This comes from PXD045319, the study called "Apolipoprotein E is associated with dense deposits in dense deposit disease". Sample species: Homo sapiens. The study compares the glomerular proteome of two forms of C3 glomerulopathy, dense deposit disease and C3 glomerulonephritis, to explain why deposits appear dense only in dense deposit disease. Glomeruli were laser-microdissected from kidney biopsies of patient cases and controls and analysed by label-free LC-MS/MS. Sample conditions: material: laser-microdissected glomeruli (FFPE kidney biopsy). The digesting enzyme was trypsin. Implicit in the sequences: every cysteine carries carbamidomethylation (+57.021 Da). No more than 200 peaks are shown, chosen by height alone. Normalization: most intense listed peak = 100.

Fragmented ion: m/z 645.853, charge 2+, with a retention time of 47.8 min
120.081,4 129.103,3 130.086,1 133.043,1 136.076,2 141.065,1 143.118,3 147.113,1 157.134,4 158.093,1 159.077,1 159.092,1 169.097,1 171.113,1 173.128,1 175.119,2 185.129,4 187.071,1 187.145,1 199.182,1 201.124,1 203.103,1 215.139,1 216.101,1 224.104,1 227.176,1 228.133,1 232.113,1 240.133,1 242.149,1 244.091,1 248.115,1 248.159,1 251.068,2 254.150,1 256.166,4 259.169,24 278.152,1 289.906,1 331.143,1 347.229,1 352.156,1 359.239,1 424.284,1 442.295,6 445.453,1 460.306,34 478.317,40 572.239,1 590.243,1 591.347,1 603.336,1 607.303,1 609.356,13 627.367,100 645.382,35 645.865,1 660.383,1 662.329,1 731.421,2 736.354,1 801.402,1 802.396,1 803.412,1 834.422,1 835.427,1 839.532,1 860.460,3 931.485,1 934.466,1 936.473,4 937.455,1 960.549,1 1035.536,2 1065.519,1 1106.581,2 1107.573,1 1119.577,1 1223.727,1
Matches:
1. AIAVTVQ(+0.98)EMVTK (prob. 85%)
Modified residues: deamidation on Q7 | Chemical formula: C56H99N13O19S | Matched intensity: 8% | Bonds covered: 8 of 11 | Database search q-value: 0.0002 | From protein: Talin-1 (TLN1, Q9Y490) | Organism: Homo sapiens | Precursor neutral mass: 1289.691 Da | Residues whose order the peaks leave open: A1-I2, Q7-M9
Annotation: y1-H2O at 129.10, y1-NH3 at 130.09, y1 at 147.11, a2 at 157.13, b2 at 185.13, y2 at 248.16, b3 at 256.17, y3 at 347.23, y6 at 736.35, y7 at 835.43, y8 at 936.47, y9 at 1035.54, y10 at 1106.58